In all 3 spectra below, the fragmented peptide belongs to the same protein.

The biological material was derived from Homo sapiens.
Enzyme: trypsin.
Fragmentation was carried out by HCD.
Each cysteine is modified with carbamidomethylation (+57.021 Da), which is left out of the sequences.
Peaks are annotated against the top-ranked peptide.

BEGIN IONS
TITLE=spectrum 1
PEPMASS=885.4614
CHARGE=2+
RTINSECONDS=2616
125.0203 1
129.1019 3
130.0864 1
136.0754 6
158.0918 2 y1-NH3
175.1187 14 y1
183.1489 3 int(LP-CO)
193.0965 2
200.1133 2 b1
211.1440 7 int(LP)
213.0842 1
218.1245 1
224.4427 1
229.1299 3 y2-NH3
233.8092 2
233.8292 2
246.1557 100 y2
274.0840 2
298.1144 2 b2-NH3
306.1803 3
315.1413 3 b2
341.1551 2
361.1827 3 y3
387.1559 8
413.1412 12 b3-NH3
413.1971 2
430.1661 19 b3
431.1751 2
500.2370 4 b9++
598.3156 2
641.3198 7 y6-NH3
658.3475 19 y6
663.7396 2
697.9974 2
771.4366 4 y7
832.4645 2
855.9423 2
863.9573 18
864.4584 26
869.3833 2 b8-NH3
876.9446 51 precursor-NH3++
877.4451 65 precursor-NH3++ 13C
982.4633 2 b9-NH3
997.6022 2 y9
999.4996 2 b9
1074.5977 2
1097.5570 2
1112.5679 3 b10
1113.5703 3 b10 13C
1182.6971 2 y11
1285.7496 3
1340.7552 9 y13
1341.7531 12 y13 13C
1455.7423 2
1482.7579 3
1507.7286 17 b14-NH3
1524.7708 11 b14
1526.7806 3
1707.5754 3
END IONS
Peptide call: [Carbamyl]-RDDGTGQLLLPLSDAR
Probability correct: 0.99

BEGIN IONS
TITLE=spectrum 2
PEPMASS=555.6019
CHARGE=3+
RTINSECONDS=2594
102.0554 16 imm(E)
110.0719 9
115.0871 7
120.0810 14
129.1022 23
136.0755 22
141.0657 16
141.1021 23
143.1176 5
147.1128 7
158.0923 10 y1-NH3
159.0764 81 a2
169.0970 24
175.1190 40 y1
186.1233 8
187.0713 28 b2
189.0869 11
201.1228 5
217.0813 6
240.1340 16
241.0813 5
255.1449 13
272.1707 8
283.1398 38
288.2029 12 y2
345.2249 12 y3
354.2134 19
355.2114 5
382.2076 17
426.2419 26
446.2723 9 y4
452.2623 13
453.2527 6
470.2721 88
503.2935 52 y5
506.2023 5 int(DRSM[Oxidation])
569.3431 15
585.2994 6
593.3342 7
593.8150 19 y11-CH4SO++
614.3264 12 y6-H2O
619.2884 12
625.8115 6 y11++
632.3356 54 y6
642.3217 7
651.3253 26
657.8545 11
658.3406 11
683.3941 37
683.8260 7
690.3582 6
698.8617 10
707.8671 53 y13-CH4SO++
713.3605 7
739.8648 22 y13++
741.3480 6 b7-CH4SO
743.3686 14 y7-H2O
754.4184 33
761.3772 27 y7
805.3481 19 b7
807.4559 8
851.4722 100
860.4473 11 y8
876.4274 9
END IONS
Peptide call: DALDRSM[Oxidation]VEEGTGLR
Probability correct: 0.99

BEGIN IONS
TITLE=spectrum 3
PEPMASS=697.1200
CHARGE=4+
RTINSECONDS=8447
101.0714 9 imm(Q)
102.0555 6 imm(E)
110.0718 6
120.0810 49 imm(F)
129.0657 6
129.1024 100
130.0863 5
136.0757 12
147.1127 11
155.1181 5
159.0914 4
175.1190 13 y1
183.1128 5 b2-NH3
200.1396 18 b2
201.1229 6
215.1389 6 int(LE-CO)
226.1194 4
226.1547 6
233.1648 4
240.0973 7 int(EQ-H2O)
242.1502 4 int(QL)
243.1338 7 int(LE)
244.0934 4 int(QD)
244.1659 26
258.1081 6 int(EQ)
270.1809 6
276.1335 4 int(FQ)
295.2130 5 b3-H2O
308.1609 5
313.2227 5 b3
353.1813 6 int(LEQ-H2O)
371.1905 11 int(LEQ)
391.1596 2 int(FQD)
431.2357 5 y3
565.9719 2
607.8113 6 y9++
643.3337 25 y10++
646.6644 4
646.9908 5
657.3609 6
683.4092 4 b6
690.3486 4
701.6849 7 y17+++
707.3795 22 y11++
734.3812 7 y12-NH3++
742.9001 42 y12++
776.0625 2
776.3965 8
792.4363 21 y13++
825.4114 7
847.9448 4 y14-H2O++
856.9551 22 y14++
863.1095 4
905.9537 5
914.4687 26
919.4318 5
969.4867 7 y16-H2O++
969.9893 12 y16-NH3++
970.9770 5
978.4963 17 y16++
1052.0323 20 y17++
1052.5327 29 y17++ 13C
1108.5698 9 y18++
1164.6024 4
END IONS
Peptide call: AKLEQLFQDEVAKAQQLREEQQR
Probability correct: 0.99

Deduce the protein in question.
Plectin (PLEC, Q15149).